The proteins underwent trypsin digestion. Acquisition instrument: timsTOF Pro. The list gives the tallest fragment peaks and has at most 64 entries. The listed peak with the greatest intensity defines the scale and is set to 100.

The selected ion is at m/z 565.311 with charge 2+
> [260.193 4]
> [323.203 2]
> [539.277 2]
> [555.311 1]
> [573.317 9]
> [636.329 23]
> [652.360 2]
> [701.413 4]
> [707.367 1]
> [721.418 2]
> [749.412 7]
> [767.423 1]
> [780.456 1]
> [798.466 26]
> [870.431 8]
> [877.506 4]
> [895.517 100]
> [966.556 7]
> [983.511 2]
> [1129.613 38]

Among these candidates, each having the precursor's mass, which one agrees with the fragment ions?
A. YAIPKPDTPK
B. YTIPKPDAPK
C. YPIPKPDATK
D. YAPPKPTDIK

The answer is D.

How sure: confident, 99%
Annotated peaks: 260.19: y2 | 573.32: y5 | 701.41: y6 | 798.47: y7 | 895.52: y8 | 966.56: y9 | 870.43: b8 | 983.51: b9 | 555.31: y5-H2O | 780.46: y7-H2O | 877.51: y8-H2O | 1129.61: precursor | 323.20: int(PPK) | 539.28: int(PKPTD) | 636.33: int(PPKPTD) | 652.36: int(PKPTDI)